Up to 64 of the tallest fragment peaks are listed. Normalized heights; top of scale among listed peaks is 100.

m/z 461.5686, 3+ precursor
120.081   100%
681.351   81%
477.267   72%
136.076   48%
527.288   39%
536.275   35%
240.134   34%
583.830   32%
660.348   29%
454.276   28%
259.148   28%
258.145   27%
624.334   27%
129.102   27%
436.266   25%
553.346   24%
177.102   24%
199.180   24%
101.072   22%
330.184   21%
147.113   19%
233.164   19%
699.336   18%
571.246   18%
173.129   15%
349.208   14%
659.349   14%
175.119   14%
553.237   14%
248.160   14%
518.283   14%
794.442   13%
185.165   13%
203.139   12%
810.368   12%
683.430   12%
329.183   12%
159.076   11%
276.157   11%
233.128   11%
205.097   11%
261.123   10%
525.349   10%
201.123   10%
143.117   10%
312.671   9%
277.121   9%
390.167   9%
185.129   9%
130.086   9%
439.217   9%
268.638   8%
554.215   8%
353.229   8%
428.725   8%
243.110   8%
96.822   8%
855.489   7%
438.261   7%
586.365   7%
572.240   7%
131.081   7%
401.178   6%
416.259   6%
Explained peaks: 120.08 (imm F) | 681.35 (y_7) | 477.27 (y_5) | 240.13 (internal SLG-18) | 258.15 (internal SLG) | 624.33 (y_6) | 129.10 (y_1-18) | 101.07 (imm Q) | 147.11 (y_1) | 571.25 (b_6-18) | 349.21 (y_3) | 248.16 (y_2) | 794.44 (y_8) | 159.08 (b_2) | 312.67 (y_6^2) | 130.09 (y_1-17) | 131.08 (a_2) | 401.18 (b_4)
Matches:
1) ASNQTSLGFGATTK (prob. 0.99)
PTMs: none
Formula: C58H95N17O22
Theoretical neutral mass: 1381.6838 Da
Measured neutral mass: 1381.684 Da
Order taken from the database: A1-S2, N3-Q4, T5-S6, G10-A11

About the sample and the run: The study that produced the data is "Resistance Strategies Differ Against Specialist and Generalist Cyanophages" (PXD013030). Sample conditions: organism: Synechococcus; treatment: uninfected. Proteins were digested with trypsin. Instrument: Q Exactive; fragmentation: HCD.